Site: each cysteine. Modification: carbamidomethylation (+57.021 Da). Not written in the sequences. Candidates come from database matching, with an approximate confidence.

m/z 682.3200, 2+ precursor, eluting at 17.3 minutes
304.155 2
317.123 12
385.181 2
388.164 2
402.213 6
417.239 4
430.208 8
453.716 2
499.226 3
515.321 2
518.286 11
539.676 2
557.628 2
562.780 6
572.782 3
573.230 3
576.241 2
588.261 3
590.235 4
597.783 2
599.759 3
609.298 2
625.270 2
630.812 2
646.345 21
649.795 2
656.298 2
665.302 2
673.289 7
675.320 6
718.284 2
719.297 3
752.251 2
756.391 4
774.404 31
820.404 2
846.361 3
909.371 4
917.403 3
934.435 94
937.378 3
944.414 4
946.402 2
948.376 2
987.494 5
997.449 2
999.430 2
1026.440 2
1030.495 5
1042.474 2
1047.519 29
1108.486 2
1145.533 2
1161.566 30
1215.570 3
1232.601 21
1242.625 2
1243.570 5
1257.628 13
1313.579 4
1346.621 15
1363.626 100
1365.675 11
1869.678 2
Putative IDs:
* MANICQQTLER (confidence 0.99)
Mods: only the fixed ones
Formula: C54H94N18O19S2
Precursor mass error: -9.5 ppm
Matched intensity: 73%
Backbone bonds with an ion: 9 of 10
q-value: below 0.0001
Source protein: DUF6987 domain-containing protein (PDIGIT_LOCUS2175, A0A9W4U4K5)
Residues: 1453-1463
Observed mass: 1362.625 Da
Residues the ladder does not order: E10-R11
Peaks accounted for:
304.155 2 y2
317.123 12 b3
385.181 2 unassigned
388.164 2 int(NIC)
402.213 6 a4
417.239 4 y3
430.208 8 b4
453.716 2 unassigned
499.226 3 unassigned
515.321 2 unassigned
518.286 11 y4
539.676 2 unassigned
557.628 2 unassigned
562.780 6 unassigned
572.782 3 y9-NH3(2+)
573.230 3 unassigned
576.241 2 unassigned
588.261 3 unassigned
590.235 4 b5
597.783 2 unassigned
599.759 3 unassigned
609.298 2 unassigned
625.270 2 unassigned
630.812 2 unassigned
646.345 21 y5
649.795 2 unassigned
656.298 2 unassigned
665.302 2 unassigned
673.289 7 unassigned
675.320 6 unassigned
718.284 2 b6
719.297 3 unassigned
752.251 2 unassigned
756.391 4 y6-H2O
774.404 31 y6
820.404 2 unassigned
846.361 3 b7
909.371 4 unassigned
917.403 3 y7-NH3
934.435 94 y7
937.378 3 unassigned
944.414 4 unassigned
946.402 2 unassigned
948.376 2 unassigned
987.494 5 unassigned
997.449 2 unassigned
999.430 2 unassigned
1026.440 2 unassigned
1030.495 5 y8-NH3
1042.474 2 b9-H2O
1047.519 29 y8
1108.486 2 unassigned
1145.533 2 unassigned
1161.566 30 y9
1215.570 3 y10-NH3
1232.601 21 y10
1242.625 2 unassigned
1243.570 5 unassigned
1257.628 13 unassigned
1313.579 4 unassigned
1346.621 15 unassigned
1363.626 100 parent
1365.675 11 unassigned
1869.678 2 unassigned

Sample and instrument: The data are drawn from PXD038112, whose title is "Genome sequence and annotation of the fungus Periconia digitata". Species of origin: Periconia digitata. Sample details: strain: Y3 (CNCM I-4278); material: mycelium. Digestion was done with trypsin. Acquisition instrument: timsTOF Pro.